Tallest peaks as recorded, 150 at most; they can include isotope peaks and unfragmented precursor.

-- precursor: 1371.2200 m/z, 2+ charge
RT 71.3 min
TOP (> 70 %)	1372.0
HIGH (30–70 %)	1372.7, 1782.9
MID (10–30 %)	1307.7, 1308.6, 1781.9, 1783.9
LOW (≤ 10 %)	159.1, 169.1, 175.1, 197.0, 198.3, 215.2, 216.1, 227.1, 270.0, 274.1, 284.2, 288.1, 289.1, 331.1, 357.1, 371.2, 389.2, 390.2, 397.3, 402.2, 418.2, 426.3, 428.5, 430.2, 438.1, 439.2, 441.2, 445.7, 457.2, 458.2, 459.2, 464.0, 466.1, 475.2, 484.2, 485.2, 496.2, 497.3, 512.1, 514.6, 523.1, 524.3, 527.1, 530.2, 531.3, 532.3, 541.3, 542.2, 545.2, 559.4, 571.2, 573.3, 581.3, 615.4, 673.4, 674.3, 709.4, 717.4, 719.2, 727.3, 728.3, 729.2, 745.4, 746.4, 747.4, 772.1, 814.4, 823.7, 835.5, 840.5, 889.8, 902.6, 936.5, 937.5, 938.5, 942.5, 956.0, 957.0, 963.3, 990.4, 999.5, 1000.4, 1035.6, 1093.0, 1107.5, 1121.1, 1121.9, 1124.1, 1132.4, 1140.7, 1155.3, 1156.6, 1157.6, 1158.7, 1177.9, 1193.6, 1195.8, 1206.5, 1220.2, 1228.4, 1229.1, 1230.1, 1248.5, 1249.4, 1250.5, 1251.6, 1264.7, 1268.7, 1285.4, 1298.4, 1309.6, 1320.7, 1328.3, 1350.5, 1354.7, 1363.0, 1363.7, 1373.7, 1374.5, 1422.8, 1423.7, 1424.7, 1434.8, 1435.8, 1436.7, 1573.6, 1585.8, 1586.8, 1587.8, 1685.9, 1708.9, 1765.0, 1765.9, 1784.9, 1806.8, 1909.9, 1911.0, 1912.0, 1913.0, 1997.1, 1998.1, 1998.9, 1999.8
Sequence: SSITLGWSKPVYDGGSAVTGYVVEIR
Conf.: 0.90
Molecular formula: C124H193N31O39 | Share of listed intensity explained: 16% | Cleavages seen: 12 of 25 | Source protein: Titin (TTN, Q8WZ42) | Location: 28108-28133 | Species: Homo sapiens | Measured neutral mass: 2740.425 Da
Peak assignments:
615.4 y5
835.5 y7
936.5 y8
1035.6 y9
1193.6 y11
1307.7 y13
1422.8 y14
1585.8 y15
1781.9 y17
1997.1 y19
999.5 y19^2+
389.2 b4
559.4 b6
745.4 b7
1434.8 b13
371.2 b4-H2O
484.2 b5-H2O
541.3 b6-H2O
727.3 b7-H2O
814.4 b8-H2O
942.5 b9-H2O
531.3 a6
717.4 a7
1363.0 precursor-NH3^2+
159.1 immonium W
390.2 b4 13C
728.3 b7-H2O 13C
746.4 b7 13C

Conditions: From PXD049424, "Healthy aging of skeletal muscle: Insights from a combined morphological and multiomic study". Organism(s): Homo sapiens. Label-free proteomic profiling of healthy human skeletal muscle biopsies from two groups, to describe molecular differences in muscle under physiological conditions. The proteomes of the two groups were compared as part of a combined morphological, transcriptomic and proteomic study. Sample details: material: skeletal muscle biopsy; clinical group: healthy (no neuromuscular disorder); extract: whole tissue protein lysate, tryptic digest. The protease used was trypsin. Instrument = Orbitrap Fusion Lumos; fragmentation = HCD. Expect fragment mass errors of up to 0.5 m/z.